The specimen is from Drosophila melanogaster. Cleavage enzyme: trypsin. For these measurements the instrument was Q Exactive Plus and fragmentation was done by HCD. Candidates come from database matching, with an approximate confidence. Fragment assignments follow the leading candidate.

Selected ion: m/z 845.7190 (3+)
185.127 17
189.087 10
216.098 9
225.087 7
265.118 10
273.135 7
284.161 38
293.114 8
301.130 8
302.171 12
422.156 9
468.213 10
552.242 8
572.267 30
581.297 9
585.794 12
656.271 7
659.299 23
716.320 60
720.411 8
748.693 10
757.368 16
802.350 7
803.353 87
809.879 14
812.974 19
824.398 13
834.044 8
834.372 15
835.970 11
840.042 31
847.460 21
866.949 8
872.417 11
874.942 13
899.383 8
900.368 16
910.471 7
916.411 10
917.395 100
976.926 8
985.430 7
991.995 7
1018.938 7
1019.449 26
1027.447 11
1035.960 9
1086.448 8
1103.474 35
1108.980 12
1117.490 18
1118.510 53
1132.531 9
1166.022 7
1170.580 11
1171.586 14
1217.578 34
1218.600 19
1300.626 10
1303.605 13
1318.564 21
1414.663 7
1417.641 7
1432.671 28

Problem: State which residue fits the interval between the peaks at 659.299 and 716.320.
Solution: The gap equals 57.021 and corresponds to glycine (G), which has a residue mass of 57.021.

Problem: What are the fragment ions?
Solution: y9 917.395, y8 803.353, y7 716.320, b11 1118.510, b3-18 284.161, y10 1103.474, b12 1217.578, parent-17^3+ 840.042, y5 572.267, b14 1432.671, b10 1019.449, y6 659.299, y12 1318.564, y21^2+ 1117.490, y1 185.127, y9-17 900.368, b15^2+ 809.879, y21-17^2+ 1108.980, b3 302.171, y20-17^2+ 1027.447, b13-18 1300.626, int(YT) 265.118, b2 189.087, int(TN) 216.098, y20^2+ 1035.960, y19-17^2+ 976.926, int(NW) 301.130, y10-17 1086.448, y9-18 899.383, y10^2+ 552.242, int(NW-28) 273.135, y13 1417.641, b14-18 1414.663, y19^2+ 985.430

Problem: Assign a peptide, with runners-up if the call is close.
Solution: STIYTGSHDGVVTNWNSGSGTNDR[Label:13C(6)15N(4)] (0.99)